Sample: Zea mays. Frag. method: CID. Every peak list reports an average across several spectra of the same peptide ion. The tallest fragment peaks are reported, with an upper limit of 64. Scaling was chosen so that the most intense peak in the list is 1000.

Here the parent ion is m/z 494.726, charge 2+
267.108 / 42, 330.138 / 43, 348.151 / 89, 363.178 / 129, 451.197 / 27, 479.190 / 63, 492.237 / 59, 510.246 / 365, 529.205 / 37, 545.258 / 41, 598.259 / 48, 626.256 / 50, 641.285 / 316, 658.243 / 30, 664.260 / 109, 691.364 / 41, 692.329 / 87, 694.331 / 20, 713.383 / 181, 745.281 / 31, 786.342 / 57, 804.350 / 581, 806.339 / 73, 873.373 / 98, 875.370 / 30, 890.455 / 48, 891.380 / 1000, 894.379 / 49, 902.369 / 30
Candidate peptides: {"PSYMFTDK": "99%"}
Mods: none
Elemental formula: C45H65N9O14S
Calculated monoisotopic mass: 987.4372 Da
Order taken from the database: T6-K8
Interpreted peaks: 891.380 [y7]; 804.350 [y6]; 510.246 [y4]; 641.285 [y5]; 363.178 [y3]; 873.373 [y7-H2O]; 348.151 [b3]; 479.190 [b4]; 492.237 [y4-H2O]; 786.342 [y6-H2O]; 626.256 [b5]; 598.259 [a5]; 330.138 [b3-H2O]; 529.205 [int. SYMF]; 451.197 [a4]